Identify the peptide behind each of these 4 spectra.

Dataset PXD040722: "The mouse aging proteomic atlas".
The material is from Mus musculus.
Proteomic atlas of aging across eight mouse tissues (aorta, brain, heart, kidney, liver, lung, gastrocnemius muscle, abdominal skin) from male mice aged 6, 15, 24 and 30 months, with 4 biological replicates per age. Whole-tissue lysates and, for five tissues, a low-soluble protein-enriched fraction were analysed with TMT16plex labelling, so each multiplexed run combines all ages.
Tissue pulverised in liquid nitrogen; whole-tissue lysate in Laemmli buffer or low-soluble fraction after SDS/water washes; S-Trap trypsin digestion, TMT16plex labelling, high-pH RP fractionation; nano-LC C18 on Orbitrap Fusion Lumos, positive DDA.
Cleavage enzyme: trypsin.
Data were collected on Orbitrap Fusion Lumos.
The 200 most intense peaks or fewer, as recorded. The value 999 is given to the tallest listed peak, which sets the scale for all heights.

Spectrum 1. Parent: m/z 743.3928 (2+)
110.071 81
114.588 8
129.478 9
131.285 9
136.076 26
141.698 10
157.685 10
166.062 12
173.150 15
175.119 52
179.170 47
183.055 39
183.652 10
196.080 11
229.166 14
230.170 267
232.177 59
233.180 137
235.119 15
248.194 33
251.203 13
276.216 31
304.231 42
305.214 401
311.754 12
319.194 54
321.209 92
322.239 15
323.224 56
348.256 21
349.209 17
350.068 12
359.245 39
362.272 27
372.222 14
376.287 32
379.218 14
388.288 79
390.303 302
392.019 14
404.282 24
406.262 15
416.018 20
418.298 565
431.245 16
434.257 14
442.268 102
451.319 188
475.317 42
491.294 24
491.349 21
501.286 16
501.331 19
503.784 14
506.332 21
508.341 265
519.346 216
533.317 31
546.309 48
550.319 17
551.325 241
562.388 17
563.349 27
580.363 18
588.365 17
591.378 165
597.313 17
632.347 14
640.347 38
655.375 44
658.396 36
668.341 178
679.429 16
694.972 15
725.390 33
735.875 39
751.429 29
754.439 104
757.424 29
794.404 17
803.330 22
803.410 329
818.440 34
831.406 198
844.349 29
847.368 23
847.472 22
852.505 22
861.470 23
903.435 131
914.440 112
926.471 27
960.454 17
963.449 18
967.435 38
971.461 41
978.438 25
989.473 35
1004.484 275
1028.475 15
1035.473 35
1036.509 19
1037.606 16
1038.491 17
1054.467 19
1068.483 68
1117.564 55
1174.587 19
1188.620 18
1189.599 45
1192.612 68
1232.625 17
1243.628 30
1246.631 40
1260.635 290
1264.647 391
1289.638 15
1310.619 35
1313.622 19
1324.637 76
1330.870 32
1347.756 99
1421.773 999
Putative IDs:
  [+304.2071]-ITC[+45.9877]YM[+15.9949]GK[+304.2071], probability 0.90
Ions assigned: 451.319 [y1], 508.341 [y2], 655.375 [y3], 818.440 [y4], 967.435 [y5], 1068.483 [y6], 418.298 [b1], 519.346 [b2], 668.341 [b3], 831.406 [b4], 978.438 [b5], 591.378 [y3-CH4SO], 754.439 [y4-CH4SO], 903.435 [y5-CH4SO], 1004.484 [y6-CH4SO], 501.331 [b2-H2O], 914.440 [b5-CH4SO], 971.461 [b6-CH4SO], 390.303 [a1], 491.349 [a2], 640.347 [a3], 803.410 [a4], 136.076 [imm(Y)], 305.214 [cleaved tag]

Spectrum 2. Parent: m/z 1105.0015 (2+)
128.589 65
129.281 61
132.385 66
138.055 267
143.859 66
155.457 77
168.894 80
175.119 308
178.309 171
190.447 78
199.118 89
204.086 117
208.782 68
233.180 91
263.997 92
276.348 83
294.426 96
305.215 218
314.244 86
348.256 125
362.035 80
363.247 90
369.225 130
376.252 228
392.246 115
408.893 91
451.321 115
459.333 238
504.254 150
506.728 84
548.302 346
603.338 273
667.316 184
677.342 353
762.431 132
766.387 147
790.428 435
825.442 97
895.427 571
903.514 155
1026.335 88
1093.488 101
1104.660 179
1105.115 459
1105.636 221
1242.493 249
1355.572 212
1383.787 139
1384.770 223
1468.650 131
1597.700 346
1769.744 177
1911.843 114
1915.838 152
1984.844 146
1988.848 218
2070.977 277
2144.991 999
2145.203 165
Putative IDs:
  [+304.2071]-AGDEIIC[+45.9877]M[+15.9949]DEVYGGTNR, probability 0.90
Ions assigned: 175.119 [y1], 504.254 [y5], 667.316 [y6], 766.387 [y7], 895.427 [y8], 376.252 [b1], 548.302 [b3], 677.342 [b4], 790.428 [b5], 903.514 [b6], 1093.488 [y10-CH4SO], 1242.493 [y11-CH4SO], 1355.572 [y12-CH4SO], 1468.650 [y13-CH4SO], 1597.700 [y14-CH4SO], 1769.744 [y16-CH4SO], 348.256 [a1], 762.431 [a5], 305.215 [cleaved tag]

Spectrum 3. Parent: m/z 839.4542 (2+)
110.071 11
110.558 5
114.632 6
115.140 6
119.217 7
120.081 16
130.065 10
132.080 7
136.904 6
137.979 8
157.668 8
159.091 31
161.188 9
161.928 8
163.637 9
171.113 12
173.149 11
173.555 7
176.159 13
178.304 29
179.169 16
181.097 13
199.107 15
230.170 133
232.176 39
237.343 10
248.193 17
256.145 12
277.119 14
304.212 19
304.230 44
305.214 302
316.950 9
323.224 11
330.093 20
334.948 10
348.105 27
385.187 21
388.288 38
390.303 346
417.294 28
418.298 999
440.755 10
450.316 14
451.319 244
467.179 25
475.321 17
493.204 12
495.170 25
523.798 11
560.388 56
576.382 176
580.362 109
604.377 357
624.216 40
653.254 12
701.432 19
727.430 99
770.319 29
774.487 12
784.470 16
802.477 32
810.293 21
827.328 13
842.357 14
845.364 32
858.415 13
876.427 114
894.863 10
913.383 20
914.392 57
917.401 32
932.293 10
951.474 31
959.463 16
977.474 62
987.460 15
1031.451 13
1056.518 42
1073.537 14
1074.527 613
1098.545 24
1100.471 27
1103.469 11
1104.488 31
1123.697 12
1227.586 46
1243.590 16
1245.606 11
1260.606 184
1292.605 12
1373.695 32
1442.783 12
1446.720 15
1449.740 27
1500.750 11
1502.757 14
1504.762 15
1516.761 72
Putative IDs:
  [+304.2071]-LWPTC[+45.9877]FEK[+304.2071], probability 0.90
Ions assigned: 451.319 [y1], 580.362 [y2], 727.430 [y3], 876.427 [y4], 977.474 [y5], 1074.527 [y6], 1260.606 [y7], 418.298 [b1], 604.377 [b2], 701.432 [b3], 802.477 [b4], 951.474 [b5], 1098.545 [b6], 1227.586 [b7], 858.415 [y4-H2O], 959.463 [y5-H2O], 1056.518 [y6-H2O], 1243.590 [y7-NH3], 784.470 [b4-H2O], 390.303 [a1], 576.382 [a2], 774.487 [a4], 171.113 [int PT-CO], 181.097 [int PT-H2O], 199.107 [int PT], 277.119 [int FE], 330.093 [int PTC[+45.9877]-H2O], 348.105 [int PTC[+45.9877]], 385.187 [int WPT], 495.170 [int PTC[+45.9877]F], 624.216 [int PTC[+45.9877]FE], 120.081 [imm(F)], 159.091 [imm(W)], 305.214 [cleaved tag]

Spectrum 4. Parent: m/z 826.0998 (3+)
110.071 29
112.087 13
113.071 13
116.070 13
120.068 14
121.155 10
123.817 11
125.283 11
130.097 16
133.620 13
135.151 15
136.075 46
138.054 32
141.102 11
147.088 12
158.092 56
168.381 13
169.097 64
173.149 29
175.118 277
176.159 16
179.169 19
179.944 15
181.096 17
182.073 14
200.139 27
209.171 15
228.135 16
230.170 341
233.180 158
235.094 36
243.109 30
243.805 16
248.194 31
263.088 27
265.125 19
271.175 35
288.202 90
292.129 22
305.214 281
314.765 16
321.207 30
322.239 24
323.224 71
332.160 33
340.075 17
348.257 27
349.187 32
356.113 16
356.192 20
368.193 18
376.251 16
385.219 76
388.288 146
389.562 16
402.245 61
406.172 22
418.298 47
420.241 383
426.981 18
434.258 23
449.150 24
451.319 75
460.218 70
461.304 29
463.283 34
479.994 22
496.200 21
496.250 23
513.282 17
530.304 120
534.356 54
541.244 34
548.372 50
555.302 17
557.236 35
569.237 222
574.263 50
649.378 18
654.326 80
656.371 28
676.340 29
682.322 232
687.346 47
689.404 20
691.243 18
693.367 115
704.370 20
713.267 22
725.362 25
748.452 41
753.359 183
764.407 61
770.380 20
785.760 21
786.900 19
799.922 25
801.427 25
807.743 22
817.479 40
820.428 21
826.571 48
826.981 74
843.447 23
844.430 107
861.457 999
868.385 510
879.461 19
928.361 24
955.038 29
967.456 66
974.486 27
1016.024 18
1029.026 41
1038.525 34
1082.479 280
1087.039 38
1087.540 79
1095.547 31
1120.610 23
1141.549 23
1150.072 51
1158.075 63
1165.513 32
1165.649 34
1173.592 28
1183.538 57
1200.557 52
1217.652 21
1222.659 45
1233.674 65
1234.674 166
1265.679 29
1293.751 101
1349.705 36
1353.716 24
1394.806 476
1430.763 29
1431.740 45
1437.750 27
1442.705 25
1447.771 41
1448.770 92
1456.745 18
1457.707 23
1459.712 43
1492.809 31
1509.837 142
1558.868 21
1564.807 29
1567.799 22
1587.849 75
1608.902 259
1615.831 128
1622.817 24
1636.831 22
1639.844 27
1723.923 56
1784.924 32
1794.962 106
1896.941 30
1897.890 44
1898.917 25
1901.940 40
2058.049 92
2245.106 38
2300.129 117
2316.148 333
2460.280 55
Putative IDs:
  [+304.2071]-DC[+45.9877]LADVDTK[+304.2071]PAYQNLR, probability 0.90
Ions assigned: 175.118 [y1], 288.202 [y2], 402.245 [y3], 530.304 [y4], 693.367 [y5], 764.407 [y6], 861.457 [y7], 1293.751 [y8], 1394.806 [y9], 1509.837 [y10], 1608.902 [y11], 1723.923 [y12], 1794.962 [y13], 1029.026 [y15²⁺], 420.241 [b1], 569.237 [b2], 682.322 [b3], 753.359 [b4], 868.385 [b5], 967.456 [b6], 1082.479 [b7], 1183.538 [b8], 1615.831 [b9], 158.092 [y1-NH3], 271.175 [y2-NH3], 385.219 [y3-NH3], 513.282 [y4-NH3], 676.340 [y5-NH3], 844.430 [y7-NH3], 1492.809 [y10-NH3], 1165.513 [b8-H2O], 541.244 [a2], 654.326 [a3], 725.362 [a4], 820.428 [prec-NH3³⁺], 141.102 [int PA-CO], 169.097 [int PA], 200.139 [int NL-CO], 228.135 [int NL], 235.094 [int C[+45.9877]L-CO], 243.109 [int QN], 263.088 [int C[+45.9877]L], 292.129 [int YQ], 332.160 [int PAY], 356.192 [int QNL], 406.172 [int YQN], 449.150 [int C[+45.9877]LAD], 460.218 [int PAYQ], 534.356 [int TK[+304.2071]], 574.263 [int PAYQN], 687.346 [int PAYQNL], 748.452 [int VDTK[+304.2071]], 112.087 [imm(R-NH3)], 136.075 [imm(Y)], 305.214 [cleaved tag], 135.151 [tag reporter]